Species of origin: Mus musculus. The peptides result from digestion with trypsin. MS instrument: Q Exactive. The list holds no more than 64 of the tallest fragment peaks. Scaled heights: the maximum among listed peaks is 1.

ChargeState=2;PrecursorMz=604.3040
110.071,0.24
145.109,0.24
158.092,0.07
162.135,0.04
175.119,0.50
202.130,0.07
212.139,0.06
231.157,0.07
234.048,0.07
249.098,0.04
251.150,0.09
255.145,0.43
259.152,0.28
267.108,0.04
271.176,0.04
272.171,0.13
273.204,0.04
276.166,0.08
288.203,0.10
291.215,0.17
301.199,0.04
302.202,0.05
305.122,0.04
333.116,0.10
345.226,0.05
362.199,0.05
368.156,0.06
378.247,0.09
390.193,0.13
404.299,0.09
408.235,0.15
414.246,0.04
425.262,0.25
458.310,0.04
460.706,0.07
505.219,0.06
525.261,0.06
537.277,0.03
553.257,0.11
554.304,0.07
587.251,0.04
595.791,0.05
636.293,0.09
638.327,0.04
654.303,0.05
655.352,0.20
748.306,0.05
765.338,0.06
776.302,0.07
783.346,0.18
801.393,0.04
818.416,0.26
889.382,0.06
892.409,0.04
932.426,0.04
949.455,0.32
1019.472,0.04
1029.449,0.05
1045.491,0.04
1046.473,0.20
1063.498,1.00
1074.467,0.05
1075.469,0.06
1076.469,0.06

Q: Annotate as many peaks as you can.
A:
175.12: y1 +R
288.20: y2 +L
425.26: y3 +H
554.30: y4 +E
655.35: y5 +T
818.42: y6 +Y
949.46: y7 +M
259.15: b1 +[+144.1021]-N
390.19: b2 +M
553.26: b3 +Y
654.30: b4 +T
783.35: b5 +E
460.71: b6^2 +H
158.09: y1-NH3
271.18: y2-NH3
408.24: y3-NH3
537.28: y4-NH3
638.33: y5-NH3
801.39: y6-NH3
932.43: y7-NH3
636.29: b4-H2O
765.34: b5-H2O
231.16: a1
362.20: a2
525.26: a3
595.79: prec-NH3^2
249.10: internal-EH-H2O
251.15: internal-HL
267.11: internal-EH
368.16: internal-TEH
110.07: H immonium
145.11: intact tag

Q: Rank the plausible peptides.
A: [+144.1021]-NMYTEHLR
Certainty: secure, 99%

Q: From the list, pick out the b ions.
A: b1, b2, b3, b4, b5 and b6.

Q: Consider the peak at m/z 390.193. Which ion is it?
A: The signal at m/z 390.193 corresponds to b2, namely the first 2 residues (NM), charge 1+.

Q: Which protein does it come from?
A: Epididymis-specific alpha-mannosidase (Man2b2, O54782), residues 433 to 440.